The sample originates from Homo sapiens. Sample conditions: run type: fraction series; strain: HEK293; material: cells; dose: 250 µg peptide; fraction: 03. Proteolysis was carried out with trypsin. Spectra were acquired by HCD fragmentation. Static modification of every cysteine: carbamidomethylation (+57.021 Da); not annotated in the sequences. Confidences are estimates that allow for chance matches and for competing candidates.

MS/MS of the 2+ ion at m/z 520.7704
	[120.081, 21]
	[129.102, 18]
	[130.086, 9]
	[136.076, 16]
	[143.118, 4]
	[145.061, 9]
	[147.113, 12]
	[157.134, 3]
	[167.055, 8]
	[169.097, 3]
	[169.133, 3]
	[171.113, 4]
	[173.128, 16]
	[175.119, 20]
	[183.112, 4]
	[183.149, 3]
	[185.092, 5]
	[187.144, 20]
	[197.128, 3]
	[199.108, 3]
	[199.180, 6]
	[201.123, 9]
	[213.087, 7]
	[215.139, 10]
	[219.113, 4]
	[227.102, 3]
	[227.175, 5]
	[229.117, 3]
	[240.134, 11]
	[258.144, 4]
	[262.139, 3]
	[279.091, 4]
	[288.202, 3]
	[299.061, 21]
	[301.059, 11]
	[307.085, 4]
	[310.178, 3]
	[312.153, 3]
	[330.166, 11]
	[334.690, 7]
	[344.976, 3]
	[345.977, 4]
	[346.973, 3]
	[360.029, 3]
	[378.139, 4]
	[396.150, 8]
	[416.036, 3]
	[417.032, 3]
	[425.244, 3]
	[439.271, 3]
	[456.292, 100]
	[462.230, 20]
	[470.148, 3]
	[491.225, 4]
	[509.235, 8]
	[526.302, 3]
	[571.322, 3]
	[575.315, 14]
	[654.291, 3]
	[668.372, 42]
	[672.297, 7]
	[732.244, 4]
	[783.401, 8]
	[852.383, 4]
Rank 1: [Carbamyl]-TLDPDPAIR
Confidence: high
Modifications: carbamylation on the N-terminus
Precursor error: -3.4 ppm
Matched intensity: 37%
Bond coverage: 7 of 8
From protein: Exportin-2 (CSE1L, P55060)
Residues: 18-26
Species: Homo sapiens
Residues whose order the peaks leave open: P6-A7
Annotated peaks: {"145.061": "b1", "175.119": "y1", "240.134": "b2-H2O", "258.144": "b2", "288.202": "y2", "334.690": "y6²⁺", "439.271": "y4-NH3", "456.292": "y4", "571.322": "y5", "668.372": "y6", "783.401": "y7"}
Likely co-fragmented peptide: EEHIYPTIIGTER (3+), giving b3 396.150, y4 462.230, b4 509.235, y5 575.315, b5 672.297